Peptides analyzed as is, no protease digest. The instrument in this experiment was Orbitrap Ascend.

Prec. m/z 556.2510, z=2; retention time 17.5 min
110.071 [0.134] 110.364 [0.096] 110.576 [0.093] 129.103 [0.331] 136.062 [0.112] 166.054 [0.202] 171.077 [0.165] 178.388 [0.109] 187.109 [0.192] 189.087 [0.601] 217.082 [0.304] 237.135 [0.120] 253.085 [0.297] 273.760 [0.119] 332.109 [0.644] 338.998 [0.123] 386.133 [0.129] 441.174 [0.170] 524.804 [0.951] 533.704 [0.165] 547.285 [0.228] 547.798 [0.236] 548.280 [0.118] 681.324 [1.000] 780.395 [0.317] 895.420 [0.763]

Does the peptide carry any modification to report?
Yes, the peptide is modified: oxidation on M10.

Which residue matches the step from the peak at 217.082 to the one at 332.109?
Gap 115.027: aspartate (D), residue mass 115.027.

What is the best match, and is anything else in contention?
SEDVSNKVSM[Oxidation]
Confidence: 99%

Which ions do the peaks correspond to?
166.054,y1+
187.109,internal-VS
189.087,a2+
217.082,b2+
253.085,y2+
332.109,b3+
681.324,y6+
780.395,y7+
895.420,y8+

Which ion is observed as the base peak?
m/z 681.324 is assigned as y6+, that is, the last 6 residues (SNKVSM), charge 1+.